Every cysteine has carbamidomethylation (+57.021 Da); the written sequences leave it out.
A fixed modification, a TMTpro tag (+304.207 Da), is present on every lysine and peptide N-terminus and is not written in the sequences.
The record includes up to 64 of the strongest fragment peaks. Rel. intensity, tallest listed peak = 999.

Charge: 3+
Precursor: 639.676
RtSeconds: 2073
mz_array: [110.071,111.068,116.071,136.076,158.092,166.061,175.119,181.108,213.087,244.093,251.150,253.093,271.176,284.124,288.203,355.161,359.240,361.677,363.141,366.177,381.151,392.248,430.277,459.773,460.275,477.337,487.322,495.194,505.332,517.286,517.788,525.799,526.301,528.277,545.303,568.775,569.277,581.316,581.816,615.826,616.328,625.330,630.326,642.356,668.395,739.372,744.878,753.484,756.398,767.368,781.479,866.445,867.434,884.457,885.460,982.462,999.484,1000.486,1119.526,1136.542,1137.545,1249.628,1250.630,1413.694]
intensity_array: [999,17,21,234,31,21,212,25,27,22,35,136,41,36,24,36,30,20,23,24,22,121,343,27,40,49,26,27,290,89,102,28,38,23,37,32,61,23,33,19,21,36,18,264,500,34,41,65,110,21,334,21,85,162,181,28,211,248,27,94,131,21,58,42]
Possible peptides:
#1 SIYLHDQNPDAALR, confident, 99%
Mods: only the fixed ones
Calculated monoisotopic mass: 1916.0077 Da
Share of listed intensity explained: 91%
Bond coverage: 13 of 13
Source protein: Coatomer subunit epsilon (COPE, O14579)
Residues: 125-138
Protein's organism: Homo sapiens
Order not fixed by the main ion series: none
Assignments:
110.071 imm. H
136.076 imm. Y
158.092 y1-NH3
175.119 y1
213.087 internal PD
244.093 internal DQ
251.150 internal LH
253.093 internal HD
271.176 y2-NH3
284.124 internal PDA
288.203 y2
355.161 internal PDAA
359.240 y3
366.177 internal LHD
381.151 internal HDQ
392.248 b1
430.277 y4
459.773 b5(2+)
477.337 a2
487.322 b2-H2O
495.194 internal HDQN
505.332 b2
517.286 b6(2+)
517.788 b6(2+) M+1
528.277 y5-NH3
545.303 y5
568.775 y10(2+)
581.316 b7(2+)
642.356 y6
668.395 b3
739.372 y7-NH3
753.484 a4
756.398 y7
781.479 b4
866.445 y8-H2O
867.434 y8-NH3
884.457 y8
885.460 y8 M+1
982.462 y9-NH3
999.484 y9
1000.486 y9 M+1
1119.526 y10-NH3
1136.542 y10
1137.545 y10 M+1
1249.628 y11

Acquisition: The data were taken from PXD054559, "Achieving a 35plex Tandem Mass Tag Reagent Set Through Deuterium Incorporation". The sample was sourced from Homo sapiens. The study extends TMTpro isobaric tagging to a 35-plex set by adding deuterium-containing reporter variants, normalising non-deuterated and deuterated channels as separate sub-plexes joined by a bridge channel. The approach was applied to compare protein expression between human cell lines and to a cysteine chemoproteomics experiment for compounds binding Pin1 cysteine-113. Sample details: material: cells. Proteolysis: trypsin. Acquired with HCD fragmentation.